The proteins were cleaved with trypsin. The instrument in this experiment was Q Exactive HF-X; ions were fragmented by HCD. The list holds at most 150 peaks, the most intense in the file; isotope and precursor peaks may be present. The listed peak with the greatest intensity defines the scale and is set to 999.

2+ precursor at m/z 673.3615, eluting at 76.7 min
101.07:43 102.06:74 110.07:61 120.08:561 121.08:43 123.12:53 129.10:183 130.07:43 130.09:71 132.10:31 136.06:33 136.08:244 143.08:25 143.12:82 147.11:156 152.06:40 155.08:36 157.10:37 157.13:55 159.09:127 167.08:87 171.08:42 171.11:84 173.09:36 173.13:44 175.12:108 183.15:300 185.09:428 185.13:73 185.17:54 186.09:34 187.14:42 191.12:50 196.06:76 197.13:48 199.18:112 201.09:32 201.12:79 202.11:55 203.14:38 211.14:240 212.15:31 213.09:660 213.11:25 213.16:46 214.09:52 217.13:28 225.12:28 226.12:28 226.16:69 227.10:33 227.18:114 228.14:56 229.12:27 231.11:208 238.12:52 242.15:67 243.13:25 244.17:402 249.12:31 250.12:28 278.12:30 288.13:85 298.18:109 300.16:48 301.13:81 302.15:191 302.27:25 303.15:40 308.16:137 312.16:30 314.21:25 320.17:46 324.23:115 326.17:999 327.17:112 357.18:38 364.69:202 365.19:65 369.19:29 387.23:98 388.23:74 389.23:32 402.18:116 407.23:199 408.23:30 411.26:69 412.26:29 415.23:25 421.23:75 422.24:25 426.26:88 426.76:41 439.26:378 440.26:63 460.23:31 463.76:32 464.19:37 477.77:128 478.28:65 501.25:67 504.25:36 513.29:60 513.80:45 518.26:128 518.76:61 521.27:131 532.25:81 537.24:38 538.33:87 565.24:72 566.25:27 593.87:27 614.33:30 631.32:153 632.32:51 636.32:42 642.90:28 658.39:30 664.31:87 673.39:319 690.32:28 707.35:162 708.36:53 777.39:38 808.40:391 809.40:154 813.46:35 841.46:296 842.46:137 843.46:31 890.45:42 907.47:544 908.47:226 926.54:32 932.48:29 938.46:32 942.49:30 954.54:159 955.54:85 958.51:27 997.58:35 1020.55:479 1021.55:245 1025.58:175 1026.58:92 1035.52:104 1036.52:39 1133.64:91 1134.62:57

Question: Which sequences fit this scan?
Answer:
1. DPILVTWNYPK, near certain

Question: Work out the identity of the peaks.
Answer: 326.17 b3, 213.09 b2, 907.47 y7, 1020.55 y8, 185.09 a2, 244.17 y2, 808.40 y6, 439.26 b4, 183.15 int PI-CO, 1021.55 y8 isotope, 136.08 immonium Y, 211.14 int PI, 908.47 y7 isotope, 407.23 y3, 129.10 y1-H2O, 707.35 y5, 147.11 y1, 809.40 y6 isotope, 308.16 b3-H2O, 521.27 y4, 159.09 immonium W, 402.18 int TWN, 324.23 int PIL, 227.18 int IL, 327.17 b3 isotope, 199.18 int IL-CO, 298.18 a3, 1133.64 y9, 538.33 b5, 288.13 int TW, 301.13 int WN, 201.12 int VT, 565.24 int TWNY, 130.09 y1-NH3, 226.16 y2-H2O, 411.26 a4, 501.25 int VTWN, 440.26 b4 isotope, 185.17 int LV-CO, 708.36 y5 isotope, 214.09 b2 isotope, 213.16 int LV, 173.13 int VT-CO, 464.19 int WNY, 504.25 y4-NH3, 212.15 int PI isotope, 408.23 y3 isotope, 278.12 int NY, 412.26 a4 isotope, 690.32 y5-NH3, 250.12 int NY-CO, 566.25 int TWNY isotope, 314.21 int LVT

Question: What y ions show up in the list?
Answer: y1, y2, y3, y4, y5, y6, y7, y8 and y9.

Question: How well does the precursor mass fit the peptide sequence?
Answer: The deviation from the calculated m/z of 673.3612 is +0.5 ppm.

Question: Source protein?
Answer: PsbP C-terminal domain-containing protein (Esi_0368_0002, D8LLI1), residues 136 to 146.

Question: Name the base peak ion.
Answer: The peak at m/z 326.17 is the ion b3, which here means the first 3 residues (DPI), charge 1+.